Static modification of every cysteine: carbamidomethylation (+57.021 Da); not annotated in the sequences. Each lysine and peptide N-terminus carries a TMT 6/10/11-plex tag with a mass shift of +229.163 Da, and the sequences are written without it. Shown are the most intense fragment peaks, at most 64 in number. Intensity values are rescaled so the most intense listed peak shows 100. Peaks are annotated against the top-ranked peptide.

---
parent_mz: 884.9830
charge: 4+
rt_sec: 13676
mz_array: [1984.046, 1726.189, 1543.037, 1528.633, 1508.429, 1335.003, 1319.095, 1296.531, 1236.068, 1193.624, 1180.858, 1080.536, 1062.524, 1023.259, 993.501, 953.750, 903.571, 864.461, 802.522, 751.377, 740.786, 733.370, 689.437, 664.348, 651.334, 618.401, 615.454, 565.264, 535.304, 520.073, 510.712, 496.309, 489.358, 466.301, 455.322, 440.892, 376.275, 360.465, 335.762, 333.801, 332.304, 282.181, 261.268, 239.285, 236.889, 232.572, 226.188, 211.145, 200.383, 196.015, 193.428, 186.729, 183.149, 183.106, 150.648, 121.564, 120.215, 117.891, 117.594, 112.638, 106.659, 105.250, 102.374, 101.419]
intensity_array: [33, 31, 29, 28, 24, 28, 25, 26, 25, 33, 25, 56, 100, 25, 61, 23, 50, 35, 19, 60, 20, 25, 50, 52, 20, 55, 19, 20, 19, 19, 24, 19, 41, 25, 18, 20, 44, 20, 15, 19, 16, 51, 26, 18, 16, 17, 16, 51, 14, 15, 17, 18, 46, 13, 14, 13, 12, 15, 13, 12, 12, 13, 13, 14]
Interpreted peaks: y1 +K at 376.275; y2 +I at 489.358; y3 +E at 618.401; y4 +A at 689.437; y5 +L at 802.522; y6 +T at 903.571; b3 +SFA at 535.304; b4 +E at 664.348; b5 +S at 751.377; b6 +L at 864.461; b7 +E at 993.501; b8 +S at 1080.536; b9 +I at 1193.624; b5-H2O at 733.370; b8-H2O at 1062.524; internal-IP-CO at 183.149; internal-IP at 211.145; internal-PLA at 282.181; internal-PLALA at 466.301
Shortlist:
1) SFAESLESIPLALAENSGQSPIYTLAEIK (confidence 90%)
PTMs: only the fixed ones
Calculated mass: 3535.9067 Da
Precursor mass error: -1.1 ppm
Explained intensity: 50%
Bonds covered: 13 of 28
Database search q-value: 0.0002
Residues the ladder does not order: S1-A3, P10-Y23

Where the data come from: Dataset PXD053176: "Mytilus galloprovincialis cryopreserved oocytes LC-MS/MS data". Source organism: Mytilus galloprovincialis. Sample details: material: oocytes; multiplexed conditions: seawater control, DMSO 1.5 M, ethylene glycol 1.5 M, each cryoprotectant with flash freezing or monitored slow freezing; fraction: 6. The protein sample was treated with trypsin for digestion. These spectra were measured on LTQ Orbitrap Elite.